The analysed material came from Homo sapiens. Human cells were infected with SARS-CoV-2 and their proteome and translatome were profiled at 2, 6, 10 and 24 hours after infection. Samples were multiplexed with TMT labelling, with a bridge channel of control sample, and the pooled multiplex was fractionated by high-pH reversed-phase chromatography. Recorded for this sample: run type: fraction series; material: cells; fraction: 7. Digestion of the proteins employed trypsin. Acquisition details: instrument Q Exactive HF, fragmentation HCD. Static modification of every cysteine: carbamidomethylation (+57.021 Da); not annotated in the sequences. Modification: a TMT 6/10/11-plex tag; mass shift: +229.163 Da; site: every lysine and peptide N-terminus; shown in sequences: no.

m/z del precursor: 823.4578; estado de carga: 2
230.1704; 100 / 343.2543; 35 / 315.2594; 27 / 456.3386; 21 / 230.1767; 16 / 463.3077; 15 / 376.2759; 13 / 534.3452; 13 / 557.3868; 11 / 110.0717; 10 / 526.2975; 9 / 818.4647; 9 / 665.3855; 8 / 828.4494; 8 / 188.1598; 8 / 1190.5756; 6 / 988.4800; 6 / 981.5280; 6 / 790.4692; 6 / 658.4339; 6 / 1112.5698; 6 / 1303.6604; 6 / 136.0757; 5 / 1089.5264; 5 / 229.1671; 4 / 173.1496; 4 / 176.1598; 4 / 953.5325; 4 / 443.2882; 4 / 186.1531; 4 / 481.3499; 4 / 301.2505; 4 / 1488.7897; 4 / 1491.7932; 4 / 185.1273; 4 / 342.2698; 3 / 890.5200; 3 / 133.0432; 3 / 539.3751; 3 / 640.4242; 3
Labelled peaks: y1 (376.2759) | y2 (463.3077) | y3 (534.3452) | y4 (665.3855) | y5 (828.4494) | y6 (988.4800) | y7 (1089.5264) | y8 (1190.5756) | y9 (1303.6604) | b1 (343.2543) | b2 (456.3386) | b3 (557.3868) | b4 (658.4339) | b5 (818.4647) | b6 (981.5280) | b7 (1112.5698) | b3-H2O (539.3751) | b4-H2O (640.4242) | a1 (315.2594) | a5 (790.4692) | a6 (953.5325) | immonium C(cam) (133.0432) | immonium Y (136.0757) | whole tag (230.1704)
Peptide call: ILTTCYMASK
P(correct): 0.99
Formula: C67[13C]8H126N14[15N]2O20S2 | Theoretical neutral mass: 1644.8985 Da | Error: +1.6 ppm | Share of listed intensity explained: 78% | Cleavages seen: 9 of 9 | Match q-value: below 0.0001 | Protein: Glutamine-dependent NAD(+) synthetase (NADSYN1, Q6IA69) | Protein positions: 412-421 | Protein's organism: Homo sapiens | Measured neutral mass: 1644.901 Da | Order taken from the database: none